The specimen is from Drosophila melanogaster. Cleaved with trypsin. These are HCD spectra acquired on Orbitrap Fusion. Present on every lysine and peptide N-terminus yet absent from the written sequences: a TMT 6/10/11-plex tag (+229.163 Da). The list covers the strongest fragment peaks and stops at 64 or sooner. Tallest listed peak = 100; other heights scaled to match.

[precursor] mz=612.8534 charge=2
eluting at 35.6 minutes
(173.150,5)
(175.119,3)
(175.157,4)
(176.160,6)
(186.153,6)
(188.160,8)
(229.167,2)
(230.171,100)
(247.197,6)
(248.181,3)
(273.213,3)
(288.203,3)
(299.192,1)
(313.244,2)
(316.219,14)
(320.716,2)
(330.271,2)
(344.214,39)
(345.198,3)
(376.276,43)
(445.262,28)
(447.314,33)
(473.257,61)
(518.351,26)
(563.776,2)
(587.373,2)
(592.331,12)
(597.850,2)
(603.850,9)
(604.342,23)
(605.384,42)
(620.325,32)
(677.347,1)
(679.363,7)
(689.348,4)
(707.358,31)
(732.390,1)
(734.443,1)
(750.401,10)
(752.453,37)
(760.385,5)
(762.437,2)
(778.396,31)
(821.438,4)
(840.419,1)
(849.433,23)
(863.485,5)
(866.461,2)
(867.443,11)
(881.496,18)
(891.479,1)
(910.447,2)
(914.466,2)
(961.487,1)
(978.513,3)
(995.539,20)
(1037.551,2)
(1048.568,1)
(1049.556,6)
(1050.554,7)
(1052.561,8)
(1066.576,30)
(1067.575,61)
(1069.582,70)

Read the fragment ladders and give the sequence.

With a charge of 2+, the precursor at m/z 612.8534 amounts to 1223.692 Da as a neutral molecule.

For the y series, read from the C-terminus and start from water plus a proton (19.018):
y1 376.276: +357.258 = K(+229.16)
y2 447.314: +71.038 = A
y3 518.351: +71.037 = A
y4 605.384: +87.033 = S
y5 752.453: +147.069 = F
y6 881.496: +129.043 = E
Mass difference, last y ion to MH+: 343.20 = N with the terminal +229.16

b ions in order from the N-terminus, measured from a proton (1.007):
b1 344.214: +343.207 = N with the terminal +229.16
b2 473.257: +129.043 = E
b3 620.325: +147.068 = F
b4 707.358: +87.033 = S
b5 778.396: +71.038 = A
b6 849.433: +71.037 = A
What is left from the last b ion to MH+ less water: 357.26 = K(+229.16)

Peptide: NEFSAAK | calculated mass: 1223.692 Da.

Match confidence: very high, 99%
Fragment assignments:
ion	m/z
intact tag	230.17
a(1)	316.22
b(1)	344.21
y(1)	376.28
a(2)	445.26
y(2)	447.31
b(2)	473.26
y(3)	518.35
y(4)-18	587.37
a(3)	592.33
precursor-18^2+	603.85
precursor-17^2+	604.34
y(4)	605.38
b(3)	620.33
a(4)	679.36
b(4)-18	689.35
b(4)	707.36
y(5)-18	734.44
a(5)	750.40
y(5)	752.45
b(5)-18	760.39
b(5)	778.40
a(6)	821.44
b(6)	849.43
y(6)-18	863.49
y(6)	881.50